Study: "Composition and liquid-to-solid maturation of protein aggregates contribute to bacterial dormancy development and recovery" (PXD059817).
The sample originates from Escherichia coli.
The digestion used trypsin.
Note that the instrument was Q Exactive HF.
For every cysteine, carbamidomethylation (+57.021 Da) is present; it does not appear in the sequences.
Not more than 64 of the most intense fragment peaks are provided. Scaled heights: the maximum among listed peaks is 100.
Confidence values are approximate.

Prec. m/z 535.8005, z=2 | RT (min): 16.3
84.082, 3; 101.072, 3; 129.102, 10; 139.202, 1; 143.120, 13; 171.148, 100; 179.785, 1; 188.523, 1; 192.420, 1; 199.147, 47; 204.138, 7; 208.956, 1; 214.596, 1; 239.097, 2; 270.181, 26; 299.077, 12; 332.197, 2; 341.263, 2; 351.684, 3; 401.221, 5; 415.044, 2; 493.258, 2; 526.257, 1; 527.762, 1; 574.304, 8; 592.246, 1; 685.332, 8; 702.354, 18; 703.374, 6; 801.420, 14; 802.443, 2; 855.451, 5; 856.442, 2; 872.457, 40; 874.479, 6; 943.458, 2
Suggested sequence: VVAVQNQQGK (near certain, 99%)
Mods: none; Elemental formula: C45H79N15O15; Calculated mass: 1069.5880 Da; Mass error: -1.5 ppm; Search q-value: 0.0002; Source protein: Uncharacterized lipoprotein YeaY (yeaY, P0AA91); Neutral mass: 1069.586 Da
Explained peaks: {"immonium K-NH3": 84.082, "immonium Q": 101.072, "a2": 171.148, "b2": 199.147, "y2": 204.138, "b3": 270.181, "y3": 332.197, "y6++": 351.684, "y7++": 401.221, "y5": 574.304, "y6-NH3": 685.332, "y6": 702.354, "y7": 801.420, "y8-NH3": 855.451, "y8": 872.457}